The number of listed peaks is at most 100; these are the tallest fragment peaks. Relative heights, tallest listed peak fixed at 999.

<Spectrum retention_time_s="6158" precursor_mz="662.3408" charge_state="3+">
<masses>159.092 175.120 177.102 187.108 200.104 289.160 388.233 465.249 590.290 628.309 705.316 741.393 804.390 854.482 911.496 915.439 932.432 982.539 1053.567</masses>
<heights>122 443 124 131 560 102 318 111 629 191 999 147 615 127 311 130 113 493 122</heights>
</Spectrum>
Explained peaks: 705.316 [y6] | 590.290 [y5] | 804.390 [y7] | 200.104 [int. AQ] | 982.539 [b9] | 175.120 [y1] | 388.233 [y3] | 911.496 [b8] | 628.309 [b5] | 741.393 [b6] | 187.108 [a2] | 854.482 [b7] | 1053.567 [b10] | 932.432 [y8] | 465.249 [b4] | 289.160 [y2]
Assignment: DVLHYLLGAAQVDSDVNR, firm
Calculated monoisotopic mass: 1984.0014 Da
Mass error: -0.4 ppm
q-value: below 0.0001
Measured neutral mass: 1984.001 Da

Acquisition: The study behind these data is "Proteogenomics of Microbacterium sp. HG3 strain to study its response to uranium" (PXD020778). Species of origin: Microbacterium sp. Conditions of this sample: strain: HG3. Peptides were produced with trypsin as the protease. Acquired on Q Exactive HF.